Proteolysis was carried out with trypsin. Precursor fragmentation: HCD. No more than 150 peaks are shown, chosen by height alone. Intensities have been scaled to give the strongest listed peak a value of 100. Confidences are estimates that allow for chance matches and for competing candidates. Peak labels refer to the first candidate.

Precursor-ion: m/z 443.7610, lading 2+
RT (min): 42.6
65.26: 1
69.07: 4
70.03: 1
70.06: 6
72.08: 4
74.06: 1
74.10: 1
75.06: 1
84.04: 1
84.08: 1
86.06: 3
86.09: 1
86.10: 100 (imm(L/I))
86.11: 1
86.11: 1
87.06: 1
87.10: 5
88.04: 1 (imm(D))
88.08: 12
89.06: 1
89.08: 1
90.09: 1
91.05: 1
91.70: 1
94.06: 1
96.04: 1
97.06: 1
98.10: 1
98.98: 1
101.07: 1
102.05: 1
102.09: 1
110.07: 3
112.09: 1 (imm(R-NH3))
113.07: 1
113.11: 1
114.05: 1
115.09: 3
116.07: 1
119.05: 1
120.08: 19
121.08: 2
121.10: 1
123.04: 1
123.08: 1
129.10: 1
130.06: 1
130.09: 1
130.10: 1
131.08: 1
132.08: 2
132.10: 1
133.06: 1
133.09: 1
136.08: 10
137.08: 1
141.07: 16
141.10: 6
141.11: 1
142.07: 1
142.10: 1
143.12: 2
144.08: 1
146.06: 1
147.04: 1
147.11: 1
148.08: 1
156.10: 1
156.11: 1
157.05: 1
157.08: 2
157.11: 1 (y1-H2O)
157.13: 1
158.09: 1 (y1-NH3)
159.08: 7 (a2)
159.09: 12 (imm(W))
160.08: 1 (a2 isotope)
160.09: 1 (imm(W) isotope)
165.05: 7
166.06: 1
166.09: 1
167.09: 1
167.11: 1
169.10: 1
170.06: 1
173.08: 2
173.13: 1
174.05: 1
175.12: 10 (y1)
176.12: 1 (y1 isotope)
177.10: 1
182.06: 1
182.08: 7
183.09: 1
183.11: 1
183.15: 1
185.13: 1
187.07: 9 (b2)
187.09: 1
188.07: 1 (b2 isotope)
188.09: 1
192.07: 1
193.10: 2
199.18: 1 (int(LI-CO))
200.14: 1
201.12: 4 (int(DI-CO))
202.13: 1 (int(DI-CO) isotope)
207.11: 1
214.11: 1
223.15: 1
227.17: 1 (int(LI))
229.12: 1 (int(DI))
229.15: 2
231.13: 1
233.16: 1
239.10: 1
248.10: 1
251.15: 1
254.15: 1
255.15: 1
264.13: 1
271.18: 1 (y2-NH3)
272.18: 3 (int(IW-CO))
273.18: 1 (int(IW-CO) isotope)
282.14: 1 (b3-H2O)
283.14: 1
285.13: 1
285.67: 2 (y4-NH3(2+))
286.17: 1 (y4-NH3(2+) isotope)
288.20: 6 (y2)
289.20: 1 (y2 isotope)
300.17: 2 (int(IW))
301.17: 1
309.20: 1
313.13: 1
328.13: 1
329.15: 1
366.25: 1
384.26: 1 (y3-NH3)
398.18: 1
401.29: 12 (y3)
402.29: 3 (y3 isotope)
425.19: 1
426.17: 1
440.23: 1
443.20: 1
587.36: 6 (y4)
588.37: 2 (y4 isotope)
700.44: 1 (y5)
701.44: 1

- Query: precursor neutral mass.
  It is 885.507 Da, since (m/z − 1.00728) × 2 gives that value.

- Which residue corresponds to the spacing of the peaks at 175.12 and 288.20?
  The spacing of 113.08 matches leucine or isoleucine (L/I), whose residue mass is 113.08.

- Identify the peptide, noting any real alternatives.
    ADIWLIR (confidence 98%)

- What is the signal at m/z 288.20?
  Peak m/z 288.20 -> y2: the last 2 residues (IR), charge 1+.